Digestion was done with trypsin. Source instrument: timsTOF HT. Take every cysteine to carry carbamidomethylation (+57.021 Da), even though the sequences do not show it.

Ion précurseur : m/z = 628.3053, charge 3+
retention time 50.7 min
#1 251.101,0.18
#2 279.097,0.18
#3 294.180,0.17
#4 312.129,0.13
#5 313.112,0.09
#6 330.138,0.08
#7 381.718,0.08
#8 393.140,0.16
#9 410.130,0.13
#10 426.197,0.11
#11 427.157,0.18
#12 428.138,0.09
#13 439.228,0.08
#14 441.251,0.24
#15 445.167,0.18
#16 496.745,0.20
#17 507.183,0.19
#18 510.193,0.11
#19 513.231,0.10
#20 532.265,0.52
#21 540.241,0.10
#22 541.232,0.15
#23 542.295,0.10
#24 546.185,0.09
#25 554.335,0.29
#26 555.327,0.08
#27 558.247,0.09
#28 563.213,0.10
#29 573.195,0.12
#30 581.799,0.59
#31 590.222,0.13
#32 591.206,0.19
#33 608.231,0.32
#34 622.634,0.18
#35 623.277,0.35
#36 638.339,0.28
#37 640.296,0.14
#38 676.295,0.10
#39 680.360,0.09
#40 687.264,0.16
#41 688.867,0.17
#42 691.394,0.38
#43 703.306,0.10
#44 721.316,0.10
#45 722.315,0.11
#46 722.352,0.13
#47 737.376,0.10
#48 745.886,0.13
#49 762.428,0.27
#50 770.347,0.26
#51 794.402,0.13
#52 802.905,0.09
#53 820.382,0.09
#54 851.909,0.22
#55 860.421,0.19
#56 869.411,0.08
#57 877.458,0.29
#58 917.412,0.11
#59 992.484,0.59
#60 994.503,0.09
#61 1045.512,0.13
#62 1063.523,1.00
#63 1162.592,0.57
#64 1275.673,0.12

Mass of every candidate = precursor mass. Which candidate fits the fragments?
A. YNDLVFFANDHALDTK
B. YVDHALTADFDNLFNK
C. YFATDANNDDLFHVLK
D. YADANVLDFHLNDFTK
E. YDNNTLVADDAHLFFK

YDNNTLVADDAHLFFK, candidate E. Count the b and y ions that match: 3 for A, 1 for B, 1 for C, 2 for D and 26 for E.

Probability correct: 0.99
Fragment assignments: y2 (294.180) | y3 (441.251) | y4 (554.335) | y5 (691.394) | y6 (762.428) | y6++ (381.718) | y7 (877.458) | y7++ (439.228) | y8 (992.484) | y8++ (496.745) | y9 (1063.523) | y9++ (532.265) | y10 (1162.592) | y10++ (581.799) | y11 (1275.673) | y11++ (638.339) | y12++ (688.867) | y13++ (745.886) | y14++ (802.905) | y15++ (860.421) | b2 (279.097) | b3 (393.140) | b4 (507.183) | b5 (608.231) | b6 (721.316) | b7 (820.382) | y9-H2O (1045.512) | y12-NH3++ (680.360) | y13-NH3++ (737.376) | y14-NH3++ (794.402) | y15-NH3++ (851.909) | b5-H2O (590.222) | b5-NH3 (591.206) | b6-H2O (703.306) | a2 (251.101) | precursor-NH3+++ (622.634) | internal DNNT (445.167)